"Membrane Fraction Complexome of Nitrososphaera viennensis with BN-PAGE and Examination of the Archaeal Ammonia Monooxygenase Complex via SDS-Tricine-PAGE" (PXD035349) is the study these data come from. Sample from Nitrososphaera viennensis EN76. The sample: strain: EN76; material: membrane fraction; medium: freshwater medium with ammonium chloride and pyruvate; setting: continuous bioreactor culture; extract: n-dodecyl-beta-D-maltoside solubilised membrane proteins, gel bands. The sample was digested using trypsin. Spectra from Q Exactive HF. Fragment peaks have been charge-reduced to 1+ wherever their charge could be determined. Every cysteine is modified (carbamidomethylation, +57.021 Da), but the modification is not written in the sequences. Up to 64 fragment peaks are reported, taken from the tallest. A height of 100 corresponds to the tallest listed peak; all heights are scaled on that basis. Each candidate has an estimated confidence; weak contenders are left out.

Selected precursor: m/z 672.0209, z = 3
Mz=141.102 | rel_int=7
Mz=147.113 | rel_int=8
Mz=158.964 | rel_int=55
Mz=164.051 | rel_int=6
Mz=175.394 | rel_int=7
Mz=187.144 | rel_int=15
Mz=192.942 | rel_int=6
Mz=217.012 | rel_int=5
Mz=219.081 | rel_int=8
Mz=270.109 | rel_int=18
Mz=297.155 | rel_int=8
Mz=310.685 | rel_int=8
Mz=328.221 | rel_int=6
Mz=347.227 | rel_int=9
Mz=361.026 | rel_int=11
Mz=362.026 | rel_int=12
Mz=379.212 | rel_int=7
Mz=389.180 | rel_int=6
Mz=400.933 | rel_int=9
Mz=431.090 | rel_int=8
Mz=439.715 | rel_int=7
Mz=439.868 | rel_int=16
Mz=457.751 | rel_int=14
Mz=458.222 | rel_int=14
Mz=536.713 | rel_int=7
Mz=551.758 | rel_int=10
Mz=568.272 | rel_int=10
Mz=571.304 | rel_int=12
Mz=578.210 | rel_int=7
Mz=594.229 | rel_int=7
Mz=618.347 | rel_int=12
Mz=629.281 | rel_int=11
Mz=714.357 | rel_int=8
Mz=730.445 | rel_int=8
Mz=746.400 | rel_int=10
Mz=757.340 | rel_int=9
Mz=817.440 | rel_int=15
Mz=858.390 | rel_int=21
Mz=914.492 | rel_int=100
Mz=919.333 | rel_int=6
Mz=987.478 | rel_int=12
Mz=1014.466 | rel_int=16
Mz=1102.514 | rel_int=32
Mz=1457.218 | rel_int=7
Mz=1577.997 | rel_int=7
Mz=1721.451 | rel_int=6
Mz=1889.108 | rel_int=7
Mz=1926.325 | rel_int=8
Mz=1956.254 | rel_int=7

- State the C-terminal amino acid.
  Lysine, i.e. K.

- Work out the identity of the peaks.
  147.113  y1 +K
347.227  y3 +LS
618.347  y6 +GVD
746.400  y7 +Q
817.440  y8 +A
914.492  y9 +P
457.751  y9++
458.222  b4
571.304  b5 +L
987.478  b9
187.144  a2
270.109  int PGD
297.155  int PAQ
568.272  int PAQGVD

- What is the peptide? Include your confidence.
  TIQDLPGDFLPAQGVDLSK
Confidence: 99%